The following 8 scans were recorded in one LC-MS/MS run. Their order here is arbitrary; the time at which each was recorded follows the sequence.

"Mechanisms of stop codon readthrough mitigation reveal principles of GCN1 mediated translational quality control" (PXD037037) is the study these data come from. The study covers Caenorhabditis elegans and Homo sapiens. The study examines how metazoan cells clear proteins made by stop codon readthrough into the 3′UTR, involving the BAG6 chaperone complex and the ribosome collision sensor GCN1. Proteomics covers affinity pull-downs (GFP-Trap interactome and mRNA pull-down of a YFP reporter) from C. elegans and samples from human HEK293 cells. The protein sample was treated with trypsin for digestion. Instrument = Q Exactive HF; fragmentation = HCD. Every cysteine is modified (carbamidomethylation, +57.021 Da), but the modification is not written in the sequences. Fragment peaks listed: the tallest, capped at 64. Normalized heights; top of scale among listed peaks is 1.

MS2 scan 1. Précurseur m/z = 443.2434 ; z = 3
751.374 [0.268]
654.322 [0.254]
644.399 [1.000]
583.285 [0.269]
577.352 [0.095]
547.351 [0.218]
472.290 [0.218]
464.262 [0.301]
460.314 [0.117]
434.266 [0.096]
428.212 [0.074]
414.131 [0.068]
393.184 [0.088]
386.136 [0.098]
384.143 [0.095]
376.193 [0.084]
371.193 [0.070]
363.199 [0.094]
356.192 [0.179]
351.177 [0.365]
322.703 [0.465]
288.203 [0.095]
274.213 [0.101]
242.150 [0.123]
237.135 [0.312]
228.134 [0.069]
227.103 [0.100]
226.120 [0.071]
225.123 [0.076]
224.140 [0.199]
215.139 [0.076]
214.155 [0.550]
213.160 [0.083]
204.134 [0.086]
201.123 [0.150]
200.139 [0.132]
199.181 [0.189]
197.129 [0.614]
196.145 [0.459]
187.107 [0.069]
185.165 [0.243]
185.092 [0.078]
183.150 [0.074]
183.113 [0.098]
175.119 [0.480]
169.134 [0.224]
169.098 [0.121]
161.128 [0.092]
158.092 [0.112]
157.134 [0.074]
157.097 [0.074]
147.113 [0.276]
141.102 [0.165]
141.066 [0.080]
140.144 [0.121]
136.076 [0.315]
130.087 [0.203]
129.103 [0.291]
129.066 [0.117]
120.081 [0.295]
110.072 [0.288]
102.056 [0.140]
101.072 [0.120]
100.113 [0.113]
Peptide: VHNLIPAGYSTR (0.99)
Marked peaks:
110.072,H immonium
136.076,Y immonium
158.092,y1-17
175.119,y1
226.120,int PAG
237.135,b2
351.177,b3
363.199,y3
376.193,y7(2+)
464.262,b4
577.352,b5
583.285,y5
654.322,y6
751.374,y7
Recorded at 64.0 min

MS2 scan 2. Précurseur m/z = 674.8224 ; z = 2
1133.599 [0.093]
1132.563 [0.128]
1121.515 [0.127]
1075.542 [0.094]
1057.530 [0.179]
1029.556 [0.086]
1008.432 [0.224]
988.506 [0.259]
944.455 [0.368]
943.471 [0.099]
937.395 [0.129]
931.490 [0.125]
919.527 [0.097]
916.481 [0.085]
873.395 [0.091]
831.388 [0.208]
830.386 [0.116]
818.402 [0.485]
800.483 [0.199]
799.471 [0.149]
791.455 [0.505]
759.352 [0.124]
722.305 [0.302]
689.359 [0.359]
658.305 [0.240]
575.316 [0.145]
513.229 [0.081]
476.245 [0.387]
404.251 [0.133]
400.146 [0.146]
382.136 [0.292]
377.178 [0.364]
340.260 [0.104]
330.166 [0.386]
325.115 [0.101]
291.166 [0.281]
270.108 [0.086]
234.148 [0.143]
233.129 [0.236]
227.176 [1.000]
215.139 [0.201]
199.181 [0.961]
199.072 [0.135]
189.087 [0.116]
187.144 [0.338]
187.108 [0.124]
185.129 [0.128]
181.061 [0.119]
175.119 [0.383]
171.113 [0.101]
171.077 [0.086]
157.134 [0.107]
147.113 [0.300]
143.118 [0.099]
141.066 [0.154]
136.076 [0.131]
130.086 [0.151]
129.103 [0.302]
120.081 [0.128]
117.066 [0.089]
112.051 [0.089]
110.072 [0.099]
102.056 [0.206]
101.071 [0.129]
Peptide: ESGSGLENVVSDR (0.99)
Marked peaks:
102.056,a1
175.119,y1
189.087,a2
199.072,b2-18
377.178,y3
400.146,b5-18
476.245,y4
513.229,b6-18
575.316,y5
689.359,y6
818.402,y7
873.395,b9
931.490,y8
988.506,y9
1057.530,y10-18
1075.542,y10
1132.563,y11
Recorded at 65.2 min

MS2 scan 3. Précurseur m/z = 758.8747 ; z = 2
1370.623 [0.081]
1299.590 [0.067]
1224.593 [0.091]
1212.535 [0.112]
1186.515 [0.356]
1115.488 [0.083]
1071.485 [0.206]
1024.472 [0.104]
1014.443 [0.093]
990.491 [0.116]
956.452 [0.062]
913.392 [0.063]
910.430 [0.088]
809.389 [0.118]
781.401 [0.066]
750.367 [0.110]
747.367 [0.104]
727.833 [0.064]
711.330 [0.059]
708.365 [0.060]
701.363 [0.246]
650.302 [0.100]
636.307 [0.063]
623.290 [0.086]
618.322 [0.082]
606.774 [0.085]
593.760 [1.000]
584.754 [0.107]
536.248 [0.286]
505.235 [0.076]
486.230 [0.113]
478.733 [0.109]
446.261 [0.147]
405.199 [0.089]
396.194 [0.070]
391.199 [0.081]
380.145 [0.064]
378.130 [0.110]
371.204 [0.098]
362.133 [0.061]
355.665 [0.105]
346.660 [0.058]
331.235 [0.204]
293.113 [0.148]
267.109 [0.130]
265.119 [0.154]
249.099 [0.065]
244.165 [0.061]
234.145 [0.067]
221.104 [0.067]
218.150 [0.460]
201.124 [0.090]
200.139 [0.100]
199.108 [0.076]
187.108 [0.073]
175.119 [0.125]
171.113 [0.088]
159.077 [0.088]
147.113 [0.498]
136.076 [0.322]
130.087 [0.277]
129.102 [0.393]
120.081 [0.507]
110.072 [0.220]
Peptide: DVRDHSVFDDLAK (0.99)
Marked peaks:
110.072,H immonium
120.081,F immonium
129.102,y1-18
130.087,y1-17
147.113,y1
187.108,a2
200.139,y2-18
201.124,y2-17
218.150,y2
331.235,y3
346.660,b6-18(2+)
355.665,b6(2+)
371.204,b3
378.130,int FDD
396.194,b7-18(2+)
405.199,b7(2+)
446.261,y4
478.733,b8(2+)
486.230,b4
536.248,b9(2+)
584.754,b10-18(2+)
593.760,b10(2+)
623.290,b5
650.302,b11(2+)
701.363,y12(2+)
750.367,precursor-17(2+)
781.401,a7
809.389,b7
956.452,b8
1071.485,b9
1186.515,b10
1299.590,b11
1370.623,b12
Probable second peptide in the scan: YESLNYEISENR/2 at m/z 758.85, with y1 175.119, b2 293.113, b3 380.145, y4 505.235, y5 618.322, y6 747.367, y7 910.430, y8 1024.472, y10 1224.593
Recorded at 77.5 min

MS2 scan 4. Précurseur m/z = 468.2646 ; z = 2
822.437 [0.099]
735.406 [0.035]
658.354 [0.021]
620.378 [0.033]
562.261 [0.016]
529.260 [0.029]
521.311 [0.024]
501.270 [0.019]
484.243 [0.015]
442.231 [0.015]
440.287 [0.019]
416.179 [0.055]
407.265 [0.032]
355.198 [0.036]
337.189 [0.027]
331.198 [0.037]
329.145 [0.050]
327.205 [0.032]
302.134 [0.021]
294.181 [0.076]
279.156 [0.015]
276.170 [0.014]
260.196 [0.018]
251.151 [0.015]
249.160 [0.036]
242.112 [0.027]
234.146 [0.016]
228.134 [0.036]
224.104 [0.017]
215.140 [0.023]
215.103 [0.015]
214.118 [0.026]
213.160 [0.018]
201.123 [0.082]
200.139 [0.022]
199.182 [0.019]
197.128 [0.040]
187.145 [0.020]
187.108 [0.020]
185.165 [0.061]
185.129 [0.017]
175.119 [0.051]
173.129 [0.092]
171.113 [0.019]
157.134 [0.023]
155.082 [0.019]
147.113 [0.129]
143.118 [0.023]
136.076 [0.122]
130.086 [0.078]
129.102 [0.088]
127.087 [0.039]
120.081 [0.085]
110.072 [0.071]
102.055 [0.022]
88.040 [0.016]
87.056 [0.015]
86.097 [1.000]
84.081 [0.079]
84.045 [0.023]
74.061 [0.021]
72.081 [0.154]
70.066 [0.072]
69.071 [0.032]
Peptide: ISDVNLFK (0.99)
Marked peaks:
72.081,V immonium
84.081,K-17 immonium
86.097,L/I immonium
87.056,N immonium
88.040,D immonium
120.081,F immonium
129.102,y1-18
130.086,y1-17
147.113,y1
173.129,a2
187.108,int DV-28
200.139,int NL-28
201.123,b2
214.118,int VN
215.103,int DV
228.134,int NL
276.170,y2-18
294.181,y2
302.134,int SDV
327.205,int VNL
329.145,int DVN
407.265,y3
416.179,int SDVN
442.231,int DVNL
501.270,a5
521.311,y4
529.260,b5
620.378,y5
735.406,y6
822.437,y7
Recorded at 85.9 min

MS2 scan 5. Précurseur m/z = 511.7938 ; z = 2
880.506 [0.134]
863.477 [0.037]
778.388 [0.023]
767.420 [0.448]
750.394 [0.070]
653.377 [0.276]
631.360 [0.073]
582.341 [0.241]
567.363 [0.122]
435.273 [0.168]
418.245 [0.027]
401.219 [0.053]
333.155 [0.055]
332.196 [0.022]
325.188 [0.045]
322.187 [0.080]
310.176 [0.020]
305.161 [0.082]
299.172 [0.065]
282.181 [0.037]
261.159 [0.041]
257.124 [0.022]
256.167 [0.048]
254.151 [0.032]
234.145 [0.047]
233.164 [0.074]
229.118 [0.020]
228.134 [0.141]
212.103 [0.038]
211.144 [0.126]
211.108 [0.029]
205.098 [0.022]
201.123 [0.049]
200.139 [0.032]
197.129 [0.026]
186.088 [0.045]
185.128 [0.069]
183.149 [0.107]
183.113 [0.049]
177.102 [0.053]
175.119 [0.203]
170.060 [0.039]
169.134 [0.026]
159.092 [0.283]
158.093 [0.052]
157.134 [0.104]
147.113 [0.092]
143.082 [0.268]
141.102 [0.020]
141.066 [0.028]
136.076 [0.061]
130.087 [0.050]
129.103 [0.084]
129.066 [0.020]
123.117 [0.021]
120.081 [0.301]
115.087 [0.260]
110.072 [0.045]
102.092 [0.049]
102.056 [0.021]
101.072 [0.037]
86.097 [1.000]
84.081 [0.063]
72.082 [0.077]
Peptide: AALNAFLFR (0.99)
Marked peaks:
86.097,L/I immonium
115.087,a2
120.081,F immonium
143.082,b2
157.134,int AL-28
158.093,y1-17
175.119,y1
185.128,int AL
186.088,int NA
200.139,int LN-28
228.134,int LN
233.164,int FL-28
256.167,b3
261.159,int FL
299.172,int ALN
305.161,y2-17
322.187,y2
332.196,int AFL
333.155,int NAF
418.245,y3-17
435.273,y3
582.341,y4
653.377,y5
750.394,y6-17
767.420,y6
863.477,y7-17
880.506,y7
Recorded at 131.0 min

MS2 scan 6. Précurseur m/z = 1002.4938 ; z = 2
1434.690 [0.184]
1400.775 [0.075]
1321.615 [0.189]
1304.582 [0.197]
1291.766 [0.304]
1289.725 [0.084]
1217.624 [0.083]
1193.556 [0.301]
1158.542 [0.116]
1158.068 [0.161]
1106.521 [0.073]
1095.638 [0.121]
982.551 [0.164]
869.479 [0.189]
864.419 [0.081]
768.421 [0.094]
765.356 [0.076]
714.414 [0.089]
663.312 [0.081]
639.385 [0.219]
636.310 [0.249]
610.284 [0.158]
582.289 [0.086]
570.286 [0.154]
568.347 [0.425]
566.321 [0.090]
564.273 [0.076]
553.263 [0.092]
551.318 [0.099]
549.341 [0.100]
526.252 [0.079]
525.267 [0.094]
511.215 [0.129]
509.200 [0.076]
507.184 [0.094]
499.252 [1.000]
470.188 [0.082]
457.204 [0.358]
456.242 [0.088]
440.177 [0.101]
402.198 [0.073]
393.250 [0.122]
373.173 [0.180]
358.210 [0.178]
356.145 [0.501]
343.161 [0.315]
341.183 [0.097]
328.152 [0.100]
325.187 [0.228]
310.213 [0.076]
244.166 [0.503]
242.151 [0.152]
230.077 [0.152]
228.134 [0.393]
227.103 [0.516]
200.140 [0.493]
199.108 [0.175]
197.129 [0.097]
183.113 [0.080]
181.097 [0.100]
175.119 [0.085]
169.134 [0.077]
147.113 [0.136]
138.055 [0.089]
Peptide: NINDLLQSNQVEHPPSAQ (0.98)
Marked peaks:
200.140,a2
228.134,b2
343.161,int IND
402.198,y4
440.177,b4-17
456.242,int INDL
457.204,b4
499.252,y5
553.263,b5-17
570.286,b5
636.310,y6
765.356,y7
864.419,y8
1106.521,y10
1193.556,y11
1304.582,y12-17
1321.615,y12
1434.690,y13
Recorded at 104.8 min

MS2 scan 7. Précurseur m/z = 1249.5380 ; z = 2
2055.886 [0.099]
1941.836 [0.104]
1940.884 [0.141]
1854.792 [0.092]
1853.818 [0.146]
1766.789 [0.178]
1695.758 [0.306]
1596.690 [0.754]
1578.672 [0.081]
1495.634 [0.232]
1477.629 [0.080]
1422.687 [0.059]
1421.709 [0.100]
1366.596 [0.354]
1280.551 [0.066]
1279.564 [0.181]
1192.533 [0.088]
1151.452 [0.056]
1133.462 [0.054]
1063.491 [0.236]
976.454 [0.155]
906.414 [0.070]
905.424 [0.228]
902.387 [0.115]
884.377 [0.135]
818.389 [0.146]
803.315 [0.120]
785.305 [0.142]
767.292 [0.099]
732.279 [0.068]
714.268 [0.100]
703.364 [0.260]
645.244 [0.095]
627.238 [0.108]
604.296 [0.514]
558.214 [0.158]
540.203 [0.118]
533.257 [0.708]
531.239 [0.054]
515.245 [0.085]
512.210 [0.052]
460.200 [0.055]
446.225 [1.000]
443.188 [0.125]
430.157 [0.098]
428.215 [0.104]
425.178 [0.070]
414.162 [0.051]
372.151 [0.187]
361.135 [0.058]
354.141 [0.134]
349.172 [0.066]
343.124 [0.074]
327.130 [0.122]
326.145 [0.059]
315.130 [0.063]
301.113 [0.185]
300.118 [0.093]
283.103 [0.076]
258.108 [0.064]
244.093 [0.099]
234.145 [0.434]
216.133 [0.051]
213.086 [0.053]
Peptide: GAGDAADSSAVTESSESASDVASPDSK (0.99)
Marked peaks:
213.086,int PD
216.133,y2-18
234.145,y2
244.093,int AGD
258.108,int DAA
283.103,b4-18
300.118,int SPD
301.113,b4
315.130,int AGDA
349.172,y3
354.141,b5-18
361.135,int ADSS
372.151,b5
425.178,b6-18
428.215,y4-18
443.188,b6
446.225,y4
515.245,y5-18
533.257,y5
540.203,b7-18
558.214,b7
604.296,y6
627.238,b8-18
645.244,b8
703.364,y7
714.268,b9-18
732.279,b9
785.305,b10-18
803.315,b10
818.389,y8
884.377,b11-18
902.387,b11
905.424,y9
976.454,y10
1063.491,y11
1192.533,y12
1279.564,y13
1366.596,y14
1477.629,y15-18
1495.634,y15
1578.672,y16-18
1596.690,y16
1695.758,y17
1766.789,y18
1853.818,y19
2055.886,y21
Recorded at 63.8 min

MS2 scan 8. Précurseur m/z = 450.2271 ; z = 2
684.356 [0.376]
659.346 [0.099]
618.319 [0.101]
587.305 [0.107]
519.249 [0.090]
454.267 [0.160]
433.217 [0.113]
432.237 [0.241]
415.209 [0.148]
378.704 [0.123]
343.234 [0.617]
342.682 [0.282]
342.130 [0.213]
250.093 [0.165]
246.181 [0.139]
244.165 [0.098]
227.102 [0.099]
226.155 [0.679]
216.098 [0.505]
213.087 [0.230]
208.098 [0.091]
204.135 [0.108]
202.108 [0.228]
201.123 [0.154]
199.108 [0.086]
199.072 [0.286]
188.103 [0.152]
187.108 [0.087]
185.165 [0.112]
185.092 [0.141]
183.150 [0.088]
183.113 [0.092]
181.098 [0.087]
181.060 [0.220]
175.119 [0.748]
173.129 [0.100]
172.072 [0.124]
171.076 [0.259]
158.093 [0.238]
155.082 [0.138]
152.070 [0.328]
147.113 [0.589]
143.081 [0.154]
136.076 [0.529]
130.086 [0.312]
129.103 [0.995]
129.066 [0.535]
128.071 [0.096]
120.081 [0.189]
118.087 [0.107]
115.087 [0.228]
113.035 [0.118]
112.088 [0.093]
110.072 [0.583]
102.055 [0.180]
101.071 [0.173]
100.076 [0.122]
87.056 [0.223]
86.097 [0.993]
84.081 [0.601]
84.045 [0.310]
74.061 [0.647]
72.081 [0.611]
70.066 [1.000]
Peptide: TNPDEPKV (0.98)
Marked peaks:
70.066,P immonium
72.081,V immonium
74.061,a1
84.045,E-18 immonium
84.081,K-17 immonium
87.056,N immonium
100.076,y1-18
102.055,E immonium
118.087,y1
188.103,a2
199.072,b2-17
216.098,b2
246.181,y2
342.130,int PDE
342.682,y6(2+)
343.234,y3
454.267,y4-18
587.305,y5
684.356,y6
Recorded at 28.7 min